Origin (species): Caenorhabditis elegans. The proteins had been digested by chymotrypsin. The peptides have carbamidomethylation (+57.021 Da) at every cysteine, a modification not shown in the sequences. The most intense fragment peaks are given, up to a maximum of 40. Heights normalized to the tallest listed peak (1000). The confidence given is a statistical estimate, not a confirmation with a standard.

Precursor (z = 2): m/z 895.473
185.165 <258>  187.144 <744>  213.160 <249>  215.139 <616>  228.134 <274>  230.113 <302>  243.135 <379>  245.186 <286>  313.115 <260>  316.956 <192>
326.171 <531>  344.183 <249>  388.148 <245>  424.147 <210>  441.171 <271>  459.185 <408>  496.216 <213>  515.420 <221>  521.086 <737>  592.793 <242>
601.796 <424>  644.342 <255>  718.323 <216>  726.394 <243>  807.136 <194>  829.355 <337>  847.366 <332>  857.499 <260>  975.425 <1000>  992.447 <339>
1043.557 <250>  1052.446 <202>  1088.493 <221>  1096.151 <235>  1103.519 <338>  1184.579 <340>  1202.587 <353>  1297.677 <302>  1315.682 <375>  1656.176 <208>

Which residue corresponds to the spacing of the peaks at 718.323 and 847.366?
The distance between the peaks is 129.043, which fits the residue mass of glutamate (E), 129.043.

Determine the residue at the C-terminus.
Leucine or isoleucine (L/I).

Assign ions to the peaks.
185.165	internal VI-CO
187.144	internal TL-CO
213.160	internal VI
215.139	internal TL
230.113	b3
243.135	internal IE
245.186	y2
326.171	internal IET-H2O
344.183	internal IET
388.148	internal GTND
441.171	b5-H2O
459.185	b5
592.793	b11-H2O++
601.796	b11++
718.323	b7
829.355	b8-H2O
847.366	b8
975.425	b9
1103.519	b10
1184.579	b11-H2O
1202.587	b11
1315.682	b12

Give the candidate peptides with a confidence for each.
AGTNDMKEQKVIETLL
How sure: near certain